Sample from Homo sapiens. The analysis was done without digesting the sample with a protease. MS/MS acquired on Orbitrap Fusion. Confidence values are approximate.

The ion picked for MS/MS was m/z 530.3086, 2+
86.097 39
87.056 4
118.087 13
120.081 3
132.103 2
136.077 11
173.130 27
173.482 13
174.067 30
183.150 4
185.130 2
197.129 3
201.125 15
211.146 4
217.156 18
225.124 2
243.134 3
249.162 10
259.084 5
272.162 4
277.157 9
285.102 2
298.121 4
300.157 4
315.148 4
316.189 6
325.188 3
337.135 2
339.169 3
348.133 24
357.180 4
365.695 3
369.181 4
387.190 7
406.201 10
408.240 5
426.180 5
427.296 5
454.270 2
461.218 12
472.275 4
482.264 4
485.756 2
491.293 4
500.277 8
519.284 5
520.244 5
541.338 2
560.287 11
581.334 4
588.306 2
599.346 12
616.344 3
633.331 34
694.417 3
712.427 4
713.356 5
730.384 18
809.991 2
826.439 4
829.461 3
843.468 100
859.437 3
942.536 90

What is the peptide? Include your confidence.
{"YLEINPLVV": "99%"}

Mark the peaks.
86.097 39 imm(L/I)
87.056 4 imm(N)
118.087 13 y1
120.081 3 none
132.103 2 none
136.077 11 imm(Y)
173.130 27 none
173.482 13 none
174.067 30 none
183.150 4 int PL-CO
185.130 2 none
197.129 3 none
201.125 15 none
211.146 4 int PL
217.156 18 y2
225.124 2 int LE-H2O
243.134 3 int LE
249.162 10 a2
259.084 5 none
272.162 4 none
277.157 9 b2
285.102 2 none
298.121 4 none
300.157 4 none
315.148 4 none
316.189 6 none
325.188 3 int INP
337.135 2 none
339.169 3 int EIN-H2O
348.133 24 none
357.180 4 int EIN
365.695 3 none
369.181 4 none
387.190 7 none
406.201 10 b3
408.240 5 none
426.180 5 none
427.296 5 y4
454.270 2 none
461.218 12 none
472.275 4 none
482.264 4 none
485.756 2 none
491.293 4 a4
500.277 8 none
519.284 5 b4
520.244 5 none
541.338 2 y5
560.287 11 none
581.334 4 none
588.306 2 none
599.346 12 none
616.344 3 none
633.331 34 b5
694.417 3 none
712.427 4 none
713.356 5 b6-NH3
730.384 18 b6
809.991 2 none
826.439 4 b7-NH3
829.461 3 none
843.468 100 b7
859.437 3 none
942.536 90 b8

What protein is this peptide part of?
ATP-citrate synthase (ACLY, P53396), residues 199 to 207.

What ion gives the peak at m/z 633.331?
That's b5 at m/z 633.331, in other words the first 5 residues (YLEIN), charge 1+.

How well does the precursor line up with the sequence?
That is an error of +1.4 ppm, since the calculated m/z is 530.3079.